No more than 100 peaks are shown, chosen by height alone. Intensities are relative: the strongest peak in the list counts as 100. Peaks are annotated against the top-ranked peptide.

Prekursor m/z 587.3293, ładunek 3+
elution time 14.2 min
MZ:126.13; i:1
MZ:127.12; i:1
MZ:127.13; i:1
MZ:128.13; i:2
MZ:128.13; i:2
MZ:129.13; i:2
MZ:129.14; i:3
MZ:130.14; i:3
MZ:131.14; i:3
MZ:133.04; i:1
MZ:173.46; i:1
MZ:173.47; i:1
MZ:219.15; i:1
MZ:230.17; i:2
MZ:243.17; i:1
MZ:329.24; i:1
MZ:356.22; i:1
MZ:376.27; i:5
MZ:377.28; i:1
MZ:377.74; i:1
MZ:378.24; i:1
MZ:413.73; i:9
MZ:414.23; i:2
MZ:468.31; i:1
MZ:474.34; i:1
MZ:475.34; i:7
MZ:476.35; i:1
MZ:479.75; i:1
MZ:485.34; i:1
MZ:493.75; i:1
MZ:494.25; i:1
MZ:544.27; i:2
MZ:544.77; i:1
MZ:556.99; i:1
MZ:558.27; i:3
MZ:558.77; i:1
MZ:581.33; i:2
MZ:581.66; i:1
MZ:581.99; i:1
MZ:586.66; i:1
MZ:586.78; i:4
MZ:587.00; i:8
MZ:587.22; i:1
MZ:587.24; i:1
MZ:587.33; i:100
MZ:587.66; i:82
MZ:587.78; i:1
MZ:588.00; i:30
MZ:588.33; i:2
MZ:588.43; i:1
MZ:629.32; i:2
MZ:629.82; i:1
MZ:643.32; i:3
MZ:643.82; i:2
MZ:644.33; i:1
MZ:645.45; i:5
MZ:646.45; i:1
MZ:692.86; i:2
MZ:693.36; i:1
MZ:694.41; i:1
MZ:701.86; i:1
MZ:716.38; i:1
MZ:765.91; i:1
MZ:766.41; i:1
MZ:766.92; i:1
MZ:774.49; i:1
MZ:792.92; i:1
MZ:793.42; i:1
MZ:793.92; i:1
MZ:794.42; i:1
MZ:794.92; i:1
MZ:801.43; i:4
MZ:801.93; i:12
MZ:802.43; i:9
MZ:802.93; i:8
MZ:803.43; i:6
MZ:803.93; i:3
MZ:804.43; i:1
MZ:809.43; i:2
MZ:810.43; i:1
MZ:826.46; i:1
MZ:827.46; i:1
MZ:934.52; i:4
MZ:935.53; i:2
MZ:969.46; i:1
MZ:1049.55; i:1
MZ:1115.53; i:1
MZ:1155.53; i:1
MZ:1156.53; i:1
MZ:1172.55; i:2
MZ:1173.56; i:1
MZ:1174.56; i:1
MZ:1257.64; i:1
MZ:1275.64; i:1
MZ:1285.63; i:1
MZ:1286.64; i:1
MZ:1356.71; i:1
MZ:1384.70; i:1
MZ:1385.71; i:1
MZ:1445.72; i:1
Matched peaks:
126.13,reporter ion
127.12,reporter ion
127.13,reporter ion
128.13,reporter ion
128.13,reporter ion
129.13,reporter ion
129.14,reporter ion
130.14,reporter ion
131.14,reporter ion
133.04,imm. C(cam)
230.17,tag ion
243.17,b2++
329.24,b1
356.22,b4++
376.27,y1
377.28,y1 iso1
413.73,b5++
414.23,b5++ iso1
468.31,b2-NH3
475.34,y2
476.35,y2 iso1
485.34,b2
493.75,b6++
494.25,b6++ iso1
558.27,b7++
558.77,b7++ iso1
581.33,p-H2O+++
581.66,p-H2O+++ iso1
581.99,p-H2O+++ iso2
587.33,p+++
587.66,p+++ iso1
588.00,p+++ iso2
588.33,p+++ iso3
629.32,y9-H2O++
629.82,y9-H2O++ iso1
643.32,b9++
643.82,b9++ iso1
644.33,b9++ iso2
645.45,y4
646.45,y4 iso1
692.86,b10++
693.36,b10++ iso1
694.41,b4-NH3
716.38,y10++
774.49,y5
809.43,b5-NH3
810.43,b5-NH3 iso1
826.46,b5
827.46,b5 iso1
934.52,y6
935.53,y6 iso1
969.46,b6-NH3
1049.55,y7
1115.53,b7
1155.53,b8-NH3
1156.53,b8-NH3 iso1
1172.55,b8
1173.56,b8 iso1
1174.56,b8 iso2
1257.64,a9
1275.64,y9
1285.63,b9
1286.64,b9 iso1
1356.71,a10
1384.70,b10
1385.71,b10 iso1
Matches:
1. (tmt)-VRPEDC(cam)EGIVK(tmt), probability 99%
Modifications: a TMT 6/10/11-plex tag on the N-terminus, carbamidomethylation on C6 and a TMT 6/10/11-plex tag on K11
Chemical formula: C70[13C]8H132N18[15N]2O23S
Monoisotopic mass: 1758.9704 Da
Precursor error: -2.5 ppm
Protein match: Putative very-long-chain protein (CTHT_0040520, G0SA02)
Residues: 855-865
Taxon: Chaetomium thermophilum
Order not shown by the fragments: P3-E4

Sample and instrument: organism=Thermochaetoides thermophila. Recorded for this sample: strain: CGMCC 3.17990; material: mycelium; medium: CCM medium; time: 3 days growth; temperature: 30, 50 and 55 °C mixed in one TMT set; fraction: 12. Digestion enzyme: trypsin. The instrument in this experiment was Q Exactive Plus; ions were fragmented by HCD.